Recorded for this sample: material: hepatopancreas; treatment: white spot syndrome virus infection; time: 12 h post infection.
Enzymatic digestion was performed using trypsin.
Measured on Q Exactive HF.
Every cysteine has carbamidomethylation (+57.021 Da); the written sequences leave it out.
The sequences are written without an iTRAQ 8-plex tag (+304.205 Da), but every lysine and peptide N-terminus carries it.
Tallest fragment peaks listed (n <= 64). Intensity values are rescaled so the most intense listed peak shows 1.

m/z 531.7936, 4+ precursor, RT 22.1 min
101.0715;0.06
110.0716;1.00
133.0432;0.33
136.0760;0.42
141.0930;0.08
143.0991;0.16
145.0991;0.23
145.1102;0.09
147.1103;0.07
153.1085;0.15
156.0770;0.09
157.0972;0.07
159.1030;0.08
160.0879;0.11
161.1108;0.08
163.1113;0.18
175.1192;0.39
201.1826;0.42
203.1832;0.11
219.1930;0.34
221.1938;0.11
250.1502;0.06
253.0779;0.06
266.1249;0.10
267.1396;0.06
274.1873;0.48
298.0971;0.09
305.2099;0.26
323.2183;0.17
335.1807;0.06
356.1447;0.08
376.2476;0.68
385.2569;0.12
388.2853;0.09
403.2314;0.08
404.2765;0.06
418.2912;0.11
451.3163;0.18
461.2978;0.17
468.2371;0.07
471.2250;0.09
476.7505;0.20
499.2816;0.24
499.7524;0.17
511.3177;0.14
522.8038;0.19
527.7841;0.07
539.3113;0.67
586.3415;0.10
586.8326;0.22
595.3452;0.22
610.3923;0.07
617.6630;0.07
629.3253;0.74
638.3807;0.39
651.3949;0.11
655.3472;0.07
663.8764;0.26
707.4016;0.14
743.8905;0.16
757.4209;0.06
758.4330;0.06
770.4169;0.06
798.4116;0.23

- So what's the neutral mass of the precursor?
  2123.145 Da, found by subtracting 1.00728 from the m/z and multiplying the difference by 4.

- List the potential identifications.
  AYVCHQKPEEVR (prob. 99%)

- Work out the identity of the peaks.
  - 101.07: imm. Q
- 110.07: imm. H
- 133.04: imm. C(cam)
- 136.08: imm. Y
- 175.12: y1
- 266.12: internal HQ
- 274.19: y2
- 298.10: internal CH
- 305.21: cleaved tag
- 356.14: internal PEE
- 376.25: b1
- 403.23: y3
- 468.24: b5 2+
- 499.28: b7 3+
- 511.32: a2
- 522.80: y6-NH3 2+
- 539.31: b2
- 586.34: y7-H2O 2+
- 586.83: y7-NH3 2+
- 595.35: y7 2+
- 610.39: a3
- 617.66: b10 3+
- 629.33: y5
- 638.38: b3
- 663.88: y8 2+
- 743.89: y9 2+
- 770.42: a4
- 798.41: b4

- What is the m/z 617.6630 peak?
  That's b10 3+ at m/z 617.6630, in other words the first 10 residues (AYVCHQKPEE), charge 3+.

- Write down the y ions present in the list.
  y1, y2, y3, y5, y7, y8 and y9.

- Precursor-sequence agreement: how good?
  m/z (calc) = 531.7925; error = +2.2 ppm.

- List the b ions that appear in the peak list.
  b1, b2, b3, b4, b5, b7 and b10.